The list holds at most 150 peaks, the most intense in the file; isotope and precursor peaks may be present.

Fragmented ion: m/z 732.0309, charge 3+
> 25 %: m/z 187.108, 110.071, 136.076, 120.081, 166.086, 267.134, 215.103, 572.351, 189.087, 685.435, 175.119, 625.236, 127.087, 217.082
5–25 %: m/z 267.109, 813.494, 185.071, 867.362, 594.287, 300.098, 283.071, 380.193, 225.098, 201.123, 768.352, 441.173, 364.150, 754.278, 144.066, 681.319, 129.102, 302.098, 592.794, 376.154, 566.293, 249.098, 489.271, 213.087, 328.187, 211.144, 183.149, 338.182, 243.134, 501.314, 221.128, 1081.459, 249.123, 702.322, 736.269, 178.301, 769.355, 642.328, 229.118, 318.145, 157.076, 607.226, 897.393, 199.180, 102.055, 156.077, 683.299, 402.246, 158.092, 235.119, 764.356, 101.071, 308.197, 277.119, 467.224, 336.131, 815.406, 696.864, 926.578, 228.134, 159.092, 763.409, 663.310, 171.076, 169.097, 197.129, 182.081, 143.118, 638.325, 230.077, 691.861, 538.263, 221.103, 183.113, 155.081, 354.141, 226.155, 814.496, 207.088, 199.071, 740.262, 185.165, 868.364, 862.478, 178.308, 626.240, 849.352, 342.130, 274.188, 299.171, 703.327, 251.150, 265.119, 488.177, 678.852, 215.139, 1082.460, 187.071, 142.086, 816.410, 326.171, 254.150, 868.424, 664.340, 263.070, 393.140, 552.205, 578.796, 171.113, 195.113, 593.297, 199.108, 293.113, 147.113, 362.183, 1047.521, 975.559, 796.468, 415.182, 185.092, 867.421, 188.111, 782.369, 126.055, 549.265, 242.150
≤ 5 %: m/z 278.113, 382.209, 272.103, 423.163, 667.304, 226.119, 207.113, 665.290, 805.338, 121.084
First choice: LDM[+15.9949]VSNEAYNDLQIAVQVR
Estimated probability: 0.99
Modified residues: oxidation on M3; Error: -1.2 ppm; Precursor neutral mass: 2193.071 Da
Assigned peaks: imm Y 136.076, y5 572.351, y6 685.435, y1 175.119, y7 813.494, a2 201.123, b3 376.154, y4 501.314, b2 229.118, imm E 102.055, y3 402.246, y1-NH3 158.092, imm Q 101.071, y8 926.578, y7 M+1 814.496, y2 274.188, y7-NH3 796.468, b7 805.338

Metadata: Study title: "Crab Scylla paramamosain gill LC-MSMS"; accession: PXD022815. Organism: Scylla paramamosain. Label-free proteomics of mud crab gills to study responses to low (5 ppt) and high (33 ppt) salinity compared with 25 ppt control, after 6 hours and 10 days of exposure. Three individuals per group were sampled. Peptides were generated by digestion with trypsin. MS/MS on Orbitrap Fusion Lumos, fragmentation by HCD.